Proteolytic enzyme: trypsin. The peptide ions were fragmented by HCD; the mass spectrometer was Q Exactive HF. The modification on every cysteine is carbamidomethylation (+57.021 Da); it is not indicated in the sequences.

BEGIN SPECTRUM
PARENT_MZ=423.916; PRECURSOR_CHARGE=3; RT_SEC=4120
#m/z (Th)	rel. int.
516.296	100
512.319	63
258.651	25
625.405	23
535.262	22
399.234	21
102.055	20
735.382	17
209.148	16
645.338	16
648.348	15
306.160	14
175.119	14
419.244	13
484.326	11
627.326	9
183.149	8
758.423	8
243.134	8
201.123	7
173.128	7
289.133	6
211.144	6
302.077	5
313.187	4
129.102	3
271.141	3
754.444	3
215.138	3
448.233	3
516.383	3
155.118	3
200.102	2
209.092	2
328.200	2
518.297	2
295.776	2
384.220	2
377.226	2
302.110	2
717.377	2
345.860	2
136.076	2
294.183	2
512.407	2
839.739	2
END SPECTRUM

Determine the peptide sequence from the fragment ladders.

Precursor neutral mass is 1268.726 Da (m/z 423.916, charge state 3+).

y series, read from the C-terminus, beginning at water plus a proton (19.018):
y1 175.119: +156.101 = R
y2 306.160: +131.041 = M
y3 419.244: +113.084 = L/I
y4 516.296: +97.052 = P
y5 645.338: +129.042 = E
y6 758.423: +113.085 = L/I
Difference between MH+ and the last y ion: 511.31 = residues left unassigned

b series | from N-terminus | start H+ (1.007):
b? 328.200: +327.193 = residues left unassigned
b? 399.234: +71.034 = A
b? 512.319: +113.085 = L/I
b? 625.405: +113.086 = L/I
b? 754.444: +129.039 = E

What the steps support is {327.193}ALLEPLMR; they leave the rest open. L = Leu or Ile.

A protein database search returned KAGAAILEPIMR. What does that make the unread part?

327.193 Da is KAGA, whose residues add up to 327.191.
Calculated mass 1268.727 Da; observed 1268.726 Da.

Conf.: 99%
Assigned peaks: 102.055 imm. E | 175.119 y1 | 183.149 int PI-28 | 200.102 int AGA | 211.144 int PI | 215.138 int LE-28 | 243.134 int LE | 258.651 y4^2 | 271.141 int AGAA | 289.133 y2-17 | 306.160 y2 | 313.187 int GAAI | 328.200 b4 | 399.234 b5 | 419.244 y3 | 484.326 a6 | 512.319 b6 | 516.296 y4 | 625.405 b7 | 627.326 y5-18 | 645.338 y5 | 754.444 b8 | 758.423 y6